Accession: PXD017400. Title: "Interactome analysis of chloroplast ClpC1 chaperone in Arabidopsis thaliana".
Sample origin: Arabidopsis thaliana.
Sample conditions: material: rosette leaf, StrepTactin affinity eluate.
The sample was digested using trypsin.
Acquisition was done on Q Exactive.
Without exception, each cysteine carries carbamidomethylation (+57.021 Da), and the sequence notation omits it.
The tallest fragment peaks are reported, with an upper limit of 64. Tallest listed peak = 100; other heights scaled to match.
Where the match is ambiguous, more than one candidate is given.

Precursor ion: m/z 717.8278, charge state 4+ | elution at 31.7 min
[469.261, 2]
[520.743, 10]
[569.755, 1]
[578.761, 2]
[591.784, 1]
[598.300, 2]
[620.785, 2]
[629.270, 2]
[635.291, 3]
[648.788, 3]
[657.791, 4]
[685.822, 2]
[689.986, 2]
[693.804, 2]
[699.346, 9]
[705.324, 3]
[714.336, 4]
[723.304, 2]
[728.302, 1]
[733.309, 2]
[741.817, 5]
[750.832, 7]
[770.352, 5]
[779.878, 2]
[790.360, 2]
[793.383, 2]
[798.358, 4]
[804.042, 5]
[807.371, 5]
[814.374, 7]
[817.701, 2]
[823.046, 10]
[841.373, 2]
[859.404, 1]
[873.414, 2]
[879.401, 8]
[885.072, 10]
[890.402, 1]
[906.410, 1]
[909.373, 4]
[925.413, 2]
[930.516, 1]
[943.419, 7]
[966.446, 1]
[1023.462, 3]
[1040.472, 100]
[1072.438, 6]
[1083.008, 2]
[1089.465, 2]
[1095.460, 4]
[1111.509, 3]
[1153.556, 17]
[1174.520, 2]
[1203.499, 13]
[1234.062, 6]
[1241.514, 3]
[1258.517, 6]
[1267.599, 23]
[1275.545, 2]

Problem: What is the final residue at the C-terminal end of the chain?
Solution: Arginine, symbol R.

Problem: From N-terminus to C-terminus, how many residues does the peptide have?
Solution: Its length is 25 residues.

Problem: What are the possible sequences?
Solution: TNWGTSGPHDAGEYKNLPEDTEFFR, confident, 99%

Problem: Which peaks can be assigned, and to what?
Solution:
| m/z | ion |
|---|---|
| 469.261 | y3 |
| 598.300 | y4 |
| 699.346 | y5 |
| 814.374 | y6 |
| 943.419 | y7 |
| 1040.472 | y8 |
| 520.743 | y8^2 |
| 1153.556 | y9 |
| 1267.599 | y10 |
| 779.878 | y12^2 |
| 689.986 | y17^3 |
| 1083.008 | y18^2 |
| 1111.509 | y19^2 |
| 770.352 | y20^3 |
| 804.042 | y21^3 |
| 1234.062 | y22^2 |
| 823.046 | y22^3 |
| 885.072 | y23^3 |
| 925.413 | y7-18 |
| 629.270 | b6-18 |
| 728.302 | b14-18^2 |
| 906.410 | b17-17^2 |

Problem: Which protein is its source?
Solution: Beta-amylase 3, chloroplastic (BAM3, O23553), residues 301 to 325 (other genes whose proteins hold it: 1).

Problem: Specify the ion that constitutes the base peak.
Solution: The signal at m/z 1040.472 is annotated y8: the last 8 residues (PEDTEFFR), charge 1+.

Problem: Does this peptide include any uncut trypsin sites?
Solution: The enzyme failed to cut after K15, giving a count of 1.

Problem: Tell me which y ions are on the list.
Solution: y3, y4, y5, y6, y7, y8, y9, y10, y12, y17, y18, y19, y20, y21, y22 and y23.